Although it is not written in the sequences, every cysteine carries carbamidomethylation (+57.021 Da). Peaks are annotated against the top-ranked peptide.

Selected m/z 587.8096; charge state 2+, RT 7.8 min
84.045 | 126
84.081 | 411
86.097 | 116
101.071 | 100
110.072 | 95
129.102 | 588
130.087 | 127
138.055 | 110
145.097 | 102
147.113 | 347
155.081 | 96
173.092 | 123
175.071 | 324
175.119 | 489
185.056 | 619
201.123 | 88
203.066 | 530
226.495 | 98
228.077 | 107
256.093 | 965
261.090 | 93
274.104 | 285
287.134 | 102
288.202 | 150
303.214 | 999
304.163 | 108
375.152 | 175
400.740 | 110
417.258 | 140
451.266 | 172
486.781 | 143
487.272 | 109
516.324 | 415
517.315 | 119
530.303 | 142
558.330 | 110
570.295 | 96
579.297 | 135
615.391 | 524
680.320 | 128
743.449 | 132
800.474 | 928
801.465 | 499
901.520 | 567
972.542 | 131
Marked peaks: y_1 = 175.119 | y_2 = 303.214 | y_3 = 417.258 | y_4 = 516.324 | y_5 = 615.391 | y_6 = 743.449 | y_7 = 800.474 | y_7^2 = 400.740 | y_8 = 901.520 | y_8^2 = 451.266 | y_9^2 = 486.781 | y_10^2 = 530.303 | b_2 = 203.066 | b_3 = 274.104 | b_4 = 375.152 | b_2-18 = 185.056 | b_3-18 = 256.093 | a_2 = 175.071 | precursor-17^2 = 579.297 | internal-AT-28 = 145.097 | internal-AT-18 = 155.081 | internal-AT = 173.092 | internal-TGQ = 287.134 | Q-17 immonium = 84.045 | K-17 immonium = 84.081 | Q immonium = 101.071
Putative IDs:
1) DSATGQVVNKR	90%
Mods: none; Mass error: -4.7 ppm; From protein: SGNH/GDSL hydrolase family protein (MXAN_0133, Q1DG08)

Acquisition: The sample under study is from Myxococcus xanthus DK 1622. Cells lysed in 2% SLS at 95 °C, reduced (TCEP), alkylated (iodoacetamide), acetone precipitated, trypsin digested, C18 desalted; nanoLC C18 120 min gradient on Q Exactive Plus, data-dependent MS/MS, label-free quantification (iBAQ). Experimental condition: strain: DK1622 derivative. Digestion was done with trypsin.